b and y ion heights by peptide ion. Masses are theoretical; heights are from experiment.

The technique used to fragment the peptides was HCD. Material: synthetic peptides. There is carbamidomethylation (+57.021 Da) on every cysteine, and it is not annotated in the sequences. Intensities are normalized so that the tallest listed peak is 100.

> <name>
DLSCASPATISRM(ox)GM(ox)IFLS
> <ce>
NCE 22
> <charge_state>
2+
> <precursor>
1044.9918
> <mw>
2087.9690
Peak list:
peak 219.134 5 y2
peak 229.118 5 b2
peak 316.150 6 b3
peak 366.202 13 y3
peak 476.181 6 b4
peak 479.286 4 y4
peak 547.218 27 b5
peak 634.250 54 b6
peak 683.343 3 y6
peak 728.370 9 y13^2
peak 771.886 5 y14^2
peak 802.340 9 b8
peak 805.852 23 b15^2
peak 830.379 12 y7
peak 862.394 59 b16^2
peak 887.420 8 y16^2
peak 903.388 14 b9
peak 930.936 15 y17^2
peak 935.928 100 b17^2
peak 986.480 12 y8
peak 992.470 80 b18^2
peak 1016.472 18 b10
peak 1073.512 46 y9
peak 1103.504 5 b11
peak 1186.596 8 y10
peak 1259.605 4 b12
peak 1287.644 8 y11
peak 1406.640 5 b13
peak 1455.733 24 y13
peak 1542.766 5 y14
//

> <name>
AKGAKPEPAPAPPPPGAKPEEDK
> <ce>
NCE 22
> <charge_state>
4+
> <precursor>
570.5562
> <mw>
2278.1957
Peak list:
peak 147.113 7 y1
peak 262.140 32 y2
peak 372.545 28 b12^3
peak 404.896 14 b13^3
peak 421.219 17 y12^3
peak 425.743 35 b9^2
peak 474.269 10 b10^2
peak 477.249 6 y14^3
peak 509.788 100 b11^2
peak 534.272 16 y10^2
peak 558.314 30 b12^2
peak 582.798 15 y11^2
peak 617.278 16 y5
peak 631.325 71 y12^2
peak 666.843 22 y13^2
peak 673.362 51 b21^3
peak 711.704 11 b22^3
peak 715.370 31 y14^2
peak 767.922 12 b17^2
peak 970.484 28 y9
peak 1018.568 14 b11
//

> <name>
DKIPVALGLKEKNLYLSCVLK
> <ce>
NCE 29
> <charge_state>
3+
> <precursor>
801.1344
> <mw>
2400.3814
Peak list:
peak 147.113 4 y1
peak 244.129 25 b2
peak 260.197 4 y2
peak 357.213 34 b3
peak 359.265 1 y3
peak 519.296 1 y4
peak 606.328 3 y5
peak 624.372 1 b6
peak 719.412 3 y6
peak 737.456 1 b7
peak 747.921 2 y12^2
peak 832.974 4 y14^2
peak 882.475 4 y7
peak 889.516 4 y15^2
peak 925.034 7 y16^2
peak 974.569 3 y17^2
peak 995.559 2 y8
peak 1023.095 100 y18^2
peak 1079.637 10 y19^2
peak 1109.602 3 y9
peak 1237.697 2 y10
peak 1366.740 1 y11
//

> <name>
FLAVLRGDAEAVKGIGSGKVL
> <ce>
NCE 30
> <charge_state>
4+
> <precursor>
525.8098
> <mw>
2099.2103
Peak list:
peak 132.102 7 y1
peak 231.170 15 y2
peak 261.160 32 b2
peak 332.197 7 b3
peak 359.265 1 y3
peak 416.287 1 y4
peak 429.774 6 y9^2
peak 479.308 1 y10^2
peak 503.319 2 y5
peak 514.300 1 b15^3
peak 514.827 4 y11^2
peak 519.630 2 y16^3
peak 536.793 1 b10^2
peak 557.325 6 y17^3
peak 560.340 9 y6
peak 590.348 16 y18^3
peak 614.027 100 y19^3
peak 614.867 1 y13^2
peak 651.721 19 y20^3
peak 673.424 3 y7
peak 700.891 1 y15^2
peak 714.404 2 b14^2
peak 730.446 15 y8
peak 770.946 3 b15^2
peak 858.541 4 y9
peak 1143.616 1 b11
//

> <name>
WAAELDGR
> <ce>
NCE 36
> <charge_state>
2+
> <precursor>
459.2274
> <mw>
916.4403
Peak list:
peak 175.119 17 y1
peak 232.140 100 y2
peak 258.124 15 b2
peak 329.161 6 b3
peak 347.167 21 y3
peak 460.251 26 y4
peak 571.287 8 b5
peak 589.294 20 y5
peak 660.331 65 y6
peak 731.368 60 y7
//

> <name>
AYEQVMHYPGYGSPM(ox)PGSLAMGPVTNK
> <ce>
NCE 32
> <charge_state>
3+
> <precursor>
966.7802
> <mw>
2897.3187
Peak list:
peak 147.113 14 y1
peak 235.108 18 b2
peak 261.156 22 y2
peak 362.203 35 y3
peak 364.150 9 b3
peak 461.272 2 y4
peak 492.209 11 b4
peak 558.325 28 y5
peak 560.250 2 b9^2
peak 586.311 20 y12^2
peak 591.277 18 b5
peak 615.346 58 y6
peak 659.828 2 y13^2
peak 698.803 3 b12^2
peak 708.355 14 y14^2
peak 722.318 11 b6
peak 742.319 4 b13^2
peak 746.387 33 y7
peak 817.424 36 y8
peak 859.377 44 b7
peak 930.508 12 y9
peak 938.950 2 y19^2
peak 1017.540 11 y10
peak 1022.440 79 b8
peak 1074.561 13 y11
peak 1119.493 5 b9
peak 1171.614 100 y12
peak 1176.514 10 b10
peak 1318.649 4 y13
peak 1339.578 13 b11
peak 1396.599 6 b12
peak 1415.702 7 y14
peak 1483.631 20 b13
peak 1727.719 3 b15
//

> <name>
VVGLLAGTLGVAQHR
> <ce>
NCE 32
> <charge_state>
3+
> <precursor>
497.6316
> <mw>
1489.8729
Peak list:
peak 175.119 13 y1
peak 199.144 39 b2
peak 256.166 22 b3
peak 305.675 1 y5^2
peak 312.178 11 y2
peak 334.185 4 y6^2
peak 369.250 4 b4
peak 390.727 8 y7^2
peak 440.236 12 y3
peak 441.251 4 y8^2
peak 469.762 16 y9^2
peak 482.334 1 b5
peak 505.281 28 y10^2
peak 511.274 43 y4
peak 561.823 23 y11^2
peak 610.342 20 y5
peak 618.365 3 y12^2
peak 646.875 20 y13^2
peak 667.363 100 y6
peak 696.410 4 y14^2
peak 711.440 1 b8
peak 780.448 37 y7
peak 881.495 18 y8
peak 938.517 61 y9
peak 1009.554 41 y10
peak 1122.638 6 y11
//

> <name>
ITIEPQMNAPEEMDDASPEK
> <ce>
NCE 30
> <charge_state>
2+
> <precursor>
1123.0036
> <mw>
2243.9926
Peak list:
peak 147.113 6 y1
peak 215.139 41 b2
peak 373.208 76 y3
peak 457.266 19 b4
peak 460.240 29 y4
peak 531.277 19 y5
peak 646.304 7 y6
peak 761.331 6 y7
peak 892.372 10 y8
peak 894.874 36 y16^2
peak 998.498 7 b9
peak 1021.414 10 y9
peak 1247.510 100 y11
peak 1318.547 22 y12
peak 1432.590 18 y13
//

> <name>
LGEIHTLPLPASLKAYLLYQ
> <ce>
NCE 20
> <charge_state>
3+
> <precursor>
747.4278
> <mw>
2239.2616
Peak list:
peak 147.076 68 y1
peak 300.155 1 b3
peak 310.140 69 y2
peak 413.239 1 b4
peak 423.224 8 y3
peak 431.245 4 b8^2
peak 487.787 4 b9^2
peak 536.308 7 y4
peak 536.313 7 b10^2
peak 550.298 1 b5
peak 571.832 3 b11^2
peak 615.348 1 b12^2
peak 633.858 12 y11^2
peak 651.346 2 b6
peak 671.890 1 b13^2
peak 735.938 2 b14^2
peak 738.927 1 y13^2
peak 764.430 12 b7
peak 770.408 1 y6
peak 771.456 5 b15^2
peak 852.988 11 b16^2
peak 861.483 1 b8
peak 898.503 3 y7
peak 909.530 27 b17^2
peak 966.072 100 b18^2
peak 974.567 25 b9
peak 1011.587 1 y8
peak 1047.604 73 b19^2
peak 1071.620 1 b10
peak 1098.619 2 y9
peak 1142.657 3 b11
peak 1229.689 1 b12
peak 1266.709 3 y11
peak 1342.773 5 b13
peak 1470.868 1 b14
//

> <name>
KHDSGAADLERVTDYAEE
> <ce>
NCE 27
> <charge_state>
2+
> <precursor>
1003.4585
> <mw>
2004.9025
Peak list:
peak 148.060 1 y1
peak 266.161 23 b2
peak 277.103 3 y2
peak 348.140 2 y3
peak 381.188 19 b3
peak 468.220 4 b4
peak 511.203 7 y4
peak 525.242 2 b5
peak 596.279 5 b6
peak 667.316 5 b7
peak 690.847 4 b13^2
peak 727.278 1 y6
peak 748.360 46 b14^2
peak 782.343 14 b8
peak 829.892 20 b15^2
peak 865.411 33 b16^2
peak 895.427 3 b9
peak 929.932 54 b17^2
peak 939.411 100 y17^2
peak 982.448 7 y8
peak 1024.469 3 b10
peak 1111.490 3 y9
peak 1224.574 12 y10
peak 1279.639 2 b12
peak 1339.601 2 y11
peak 1410.638 3 y12
peak 1495.714 1 b14
peak 1538.697 2 y14
peak 1625.729 2 y15
//

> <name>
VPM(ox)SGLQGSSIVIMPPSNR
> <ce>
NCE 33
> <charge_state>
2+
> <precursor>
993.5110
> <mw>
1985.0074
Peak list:
peak 175.119 9 y1
peak 197.128 4 b2
peak 344.164 2 b3
peak 473.247 7 y4
peak 570.299 100 y5
peak 601.301 3 b6
peak 701.340 24 y6
peak 729.360 6 b7
peak 814.424 15 y7
peak 913.492 15 y8
peak 943.977 7 y18^2
peak 1026.576 3 y9
peak 1073.530 4 b11
peak 1113.609 7 y10
peak 1172.598 3 b12
peak 1200.641 3 y11
peak 1257.662 23 y12
peak 1285.682 3 b13
peak 1385.721 12 y13
peak 1642.858 3 y16
//

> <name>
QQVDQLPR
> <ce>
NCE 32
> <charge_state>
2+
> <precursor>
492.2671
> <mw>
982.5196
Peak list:
peak 175.119 14 y1
peak 257.124 12 b2
peak 257.161 1 y4^2
peak 272.172 73 y2
peak 314.674 1 y5^2
peak 356.193 3 b3
peak 364.208 3 y6^2
peak 385.256 30 y3
peak 471.220 4 b4
peak 513.314 66 y4
peak 628.341 100 y5
peak 727.410 90 y6
peak 809.415 1 b7
peak 855.468 8 y7
//

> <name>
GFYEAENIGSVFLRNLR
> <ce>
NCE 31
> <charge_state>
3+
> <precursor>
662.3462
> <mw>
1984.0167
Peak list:
peak 175.119 11 y1
peak 205.097 11 b2
peak 288.203 2 y2
peak 368.160 7 b3
peak 497.203 3 b4
peak 502.804 3 y8^2
peak 531.314 21 y9^2
peak 587.856 7 y10^2
peak 644.878 27 y11^2
peak 709.399 37 y12^2
peak 744.918 100 y13^2
peak 809.439 76 y14^2
peak 890.971 52 y15^2
peak 1004.600 2 y8
//

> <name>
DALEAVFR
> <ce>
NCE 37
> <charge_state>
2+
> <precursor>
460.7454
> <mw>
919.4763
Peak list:
peak 175.119 39 y1
peak 187.071 47 b2
peak 300.155 13 b3
peak 322.187 18 y2
peak 421.256 20 y3
peak 429.198 2 b4
peak 492.293 97 y4
peak 621.336 100 y5
peak 734.420 34 y6
//